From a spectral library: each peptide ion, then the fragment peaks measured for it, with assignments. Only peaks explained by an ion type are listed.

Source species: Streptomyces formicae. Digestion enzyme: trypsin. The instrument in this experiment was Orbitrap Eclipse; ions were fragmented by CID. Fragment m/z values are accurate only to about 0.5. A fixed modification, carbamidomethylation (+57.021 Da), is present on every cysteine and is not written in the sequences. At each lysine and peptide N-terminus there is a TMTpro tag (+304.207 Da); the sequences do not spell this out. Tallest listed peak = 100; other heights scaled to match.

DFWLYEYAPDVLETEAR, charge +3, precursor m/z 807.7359
476.3 7 y4
515.2 30 y9(2+)
550.8 7 y10(2+)
579.8 32 b6(2+)
605.3 7 y5
661.3 44 b7(2+)
696.9 41 y12(2+) or b8(2+)
718.4 12 y6
719.3 5 y6 M+1
852.9 8 b11(2+)
866.5 22 b4
867.5 12 b4 M+1
909.4 10 b12(2+)
1029.6 100 y9 or b5
1100.6 22 y10
1101.6 10 y10 M+1
1158.6 15 b6
1263.7 8 y11
1264.6 5 y11 M+1
1321.7 3 b7
1392.7 17 y12 or b8
Match confidence: confident, 99%

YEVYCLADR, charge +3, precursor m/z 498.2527
290.1 2 y2
361.2 11 y3
399.3 15 y6(2+)
430.4 13 b4(2+)
449.1 100 y7(2+)
474.3 8 y4
475.3 3 y4 M+1
597.4 6 b2
634.4 14 y5
696.4 16 b3
697.4 4 b3 M+1
797.4 6 y6
859.5 3 b4
Match confidence: confident, 99%

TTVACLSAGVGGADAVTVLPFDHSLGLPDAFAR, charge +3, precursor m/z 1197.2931
464.3 27 y4
583.4 20 b9(2+) or y11-18(2+)
606.3 11 b3
676.4 35 y6
677.3 18 y6 M+1
771.8 21 y14(2+)
837.4 17 b5
838.4 10 b5 M+1
846.4 16 y8
928.9 17 y17(2+)
950.5 27 b6
1014.0 14 y19(2+)
1037.5 22 b7
1038.5 17 b7 M+1
1046.4 16 y10
1090.5 17 b8-18
1091.6 10 b8-18 M+1
1108.6 24 b8
1109.6 19 b8 M+1
1164.1 13 y23(2+)
1165.6 16 b9
1166.6 18 y11-17
1264.7 40 b10
1265.7 32 b10 M+1
1321.7 13 b11
1449.8 13 b13
1458.2 16 b27(2+)
1542.8 100 y14
1564.8 34 b14
1655.9 28 y15
1734.8 11 b16
Match confidence: confident, 99%

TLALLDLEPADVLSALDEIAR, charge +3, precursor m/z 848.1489
246.1 9 y2
359.2 8 y3
488.3 11 y4
590.5 16 b3
603.4 41 y5
604.5 8 y5 M+1
685.3 43 y13(2+)
703.5 24 b4
716.4 27 y6
729.3 8 b11(2+)
778.5 36 b12(2+)
787.5 33 y7
788.4 20 y7 M+1
816.6 17 b5
835.0 25 b13(2+)
874.5 41 y8
879.0 11 b14(2+)
931.5 30 b6
932.5 17 b6 M+1
970.6 11 b16(2+) or y9-17
987.5 20 y9
1044.7 24 b7
1045.7 15 b7 M+1
1086.7 9 y10
1093.1 12 b18(2+)
1149.6 45 b19(2+)
1173.7 100 b8
1174.7 80 b8 M+1
1185.1 28 b20(2+)
1369.7 48 y13
1370.7 45 y13 M+1
Match confidence: confident, 99%

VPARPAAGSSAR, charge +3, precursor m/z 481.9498
175.1 10 y1
358.7 9 y8(2+)
364.7 53 b4(2+)
404.4 24 b1
459.3 6 y5-18
460.4 7 y5-17
472.7 100 y10(2+)
473.3 81 a2
548.4 9 y6
599.9 10 b10(2+)
601.2 7 y7-18
635.4 30 b11(2+)
711.5 6 b4-17
716.4 37 y8
808.4 13 b5-17
809.4 7 b5-17 M+1
Match confidence: probable, 95%